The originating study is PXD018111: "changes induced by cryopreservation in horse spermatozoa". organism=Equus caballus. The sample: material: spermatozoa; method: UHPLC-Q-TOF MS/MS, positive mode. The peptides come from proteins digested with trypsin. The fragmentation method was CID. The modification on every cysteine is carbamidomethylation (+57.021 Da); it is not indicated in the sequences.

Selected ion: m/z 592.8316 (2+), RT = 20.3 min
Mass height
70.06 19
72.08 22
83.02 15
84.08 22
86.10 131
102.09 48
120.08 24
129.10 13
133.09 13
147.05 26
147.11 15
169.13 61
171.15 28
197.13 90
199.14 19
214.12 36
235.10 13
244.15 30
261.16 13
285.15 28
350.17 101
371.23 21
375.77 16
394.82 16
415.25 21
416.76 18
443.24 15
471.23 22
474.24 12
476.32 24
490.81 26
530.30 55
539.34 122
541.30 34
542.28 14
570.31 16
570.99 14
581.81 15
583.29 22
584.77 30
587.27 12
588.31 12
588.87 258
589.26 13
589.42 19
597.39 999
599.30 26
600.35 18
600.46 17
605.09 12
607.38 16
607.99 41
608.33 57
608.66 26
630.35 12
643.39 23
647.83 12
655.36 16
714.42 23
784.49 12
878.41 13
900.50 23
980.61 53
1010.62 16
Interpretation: AAAAWALGQIGR [0.90]
Molecular formula: C53H85N17O14
Error: +2.1 ppm
Matched intensity: 13%
Bond coverage: 5 of 11
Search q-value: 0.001
Protein: Sperm-associated antigen 6 (SPAG6, F6SVJ0)
Taxon: Equus caballus
Precursor neutral mass: 1183.649 Da
Residues the ladder does not order: G8-R12
Ion assignments: imm. L/I at 86.10, b3 at 214.12, b4 at 285.15, a5 at 443.24, b5 at 471.23, y5 at 530.30, b6 at 542.28, y6 at 643.39, b7 at 655.36, y7 at 714.42, y8 at 900.50